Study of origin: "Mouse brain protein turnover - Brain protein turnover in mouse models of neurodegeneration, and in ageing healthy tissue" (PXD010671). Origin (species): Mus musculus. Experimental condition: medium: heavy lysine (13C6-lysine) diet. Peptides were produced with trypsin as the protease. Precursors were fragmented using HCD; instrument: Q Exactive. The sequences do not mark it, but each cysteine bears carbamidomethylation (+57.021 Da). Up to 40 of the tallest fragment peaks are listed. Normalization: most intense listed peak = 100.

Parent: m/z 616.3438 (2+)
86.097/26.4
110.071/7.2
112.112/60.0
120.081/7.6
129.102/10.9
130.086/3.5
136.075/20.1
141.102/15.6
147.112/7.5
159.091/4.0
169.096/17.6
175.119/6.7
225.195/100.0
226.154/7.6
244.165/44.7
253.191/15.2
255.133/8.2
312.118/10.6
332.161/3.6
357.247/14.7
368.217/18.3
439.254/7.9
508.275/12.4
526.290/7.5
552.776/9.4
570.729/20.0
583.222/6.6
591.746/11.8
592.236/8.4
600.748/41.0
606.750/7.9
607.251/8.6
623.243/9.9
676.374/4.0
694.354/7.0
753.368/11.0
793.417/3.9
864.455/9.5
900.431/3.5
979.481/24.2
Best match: (+26)-LLDASWYLPK
Confidence: fairly confident
Precursor mass error: +6.6 ppm
Share of listed intensity explained: 65%
Backbone bonds with an ion: 7 of 9
From protein: 3-mercaptopyruvate sulfurtransferase (Mpst, Q99J99)
Location: 31-40
Measured neutral mass: 1230.673 Da
Order not shown by the fragments: L1-L2, W6-Y7
Marked peaks: {"y1": 147.112, "y2": 244.165, "y3": 357.247, "y6": 793.417, "y7": 864.455, "y8": 979.481, "b2": 253.191, "b3": 368.217, "b4": 439.254, "b5": 526.290, "y1-H2O": 129.102, "y1-NH3": 130.086, "y2-H2O": 226.154, "b5-H2O": 508.275, "b6-H2O": 694.354, "a1": 112.112, "a2": 225.195, "imm(L/I)": 86.097, "imm(Y)": 136.075, "imm(W)": 159.091}